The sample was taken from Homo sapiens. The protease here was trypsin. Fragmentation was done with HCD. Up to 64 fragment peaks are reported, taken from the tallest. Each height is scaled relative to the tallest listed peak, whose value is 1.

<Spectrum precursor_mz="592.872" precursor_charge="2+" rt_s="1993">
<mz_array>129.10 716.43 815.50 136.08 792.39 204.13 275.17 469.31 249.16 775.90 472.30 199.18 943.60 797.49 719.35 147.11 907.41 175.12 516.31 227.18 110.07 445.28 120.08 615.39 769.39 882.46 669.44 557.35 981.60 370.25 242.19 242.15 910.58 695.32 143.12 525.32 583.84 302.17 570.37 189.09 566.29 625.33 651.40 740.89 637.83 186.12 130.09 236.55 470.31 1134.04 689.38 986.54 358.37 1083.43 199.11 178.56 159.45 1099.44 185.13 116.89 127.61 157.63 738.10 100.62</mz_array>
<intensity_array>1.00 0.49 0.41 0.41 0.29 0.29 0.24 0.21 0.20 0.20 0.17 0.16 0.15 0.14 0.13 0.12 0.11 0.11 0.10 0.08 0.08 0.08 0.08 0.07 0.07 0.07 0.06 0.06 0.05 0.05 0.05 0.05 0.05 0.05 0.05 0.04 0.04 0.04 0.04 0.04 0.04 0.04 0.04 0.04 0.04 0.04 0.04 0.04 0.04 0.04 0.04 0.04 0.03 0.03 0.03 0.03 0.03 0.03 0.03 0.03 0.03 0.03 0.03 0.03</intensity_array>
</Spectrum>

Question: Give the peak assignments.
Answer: 147.11 (y1 +K), 204.13 (y2 +G), 275.17 (y3 +A), 445.28 (y5 +GL), 516.31 (y6 +A), 615.39 (y7 +V), 716.43 (y8 +T), 815.50 (y9 +V), 943.60 (y10 +K), 472.30 (y10(2+)), 557.35 (y12(2+) +GI), 242.15 (b3 +AGI), 370.25 (b4 +K), 469.31 (b5 +V), 570.37 (b6 +T), 669.44 (b7 +V), 797.49 (b9 +AG), 910.58 (b10 +L), 981.60 (b11 +A), 129.10 (y1-H2O), 130.09 (y1-NH3), 186.12 (y2-H2O), 185.13 (LA internal), 242.19 (IK internal)

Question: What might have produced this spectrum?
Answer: AGIKVTVAGLAGK (99%)

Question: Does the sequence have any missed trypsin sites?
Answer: 1 missed, following K4.

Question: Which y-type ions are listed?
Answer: y1, y2, y3, y5, y6, y7, y8, y9, y10 and y12.

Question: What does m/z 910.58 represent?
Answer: The peak at m/z 910.58 comes from b10, that is, the first 10 residues (AGIKVTVAGL), charge 1+.

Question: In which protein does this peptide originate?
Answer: Parkinson disease protein 7 (PARK7, Q99497), residues 29 to 41.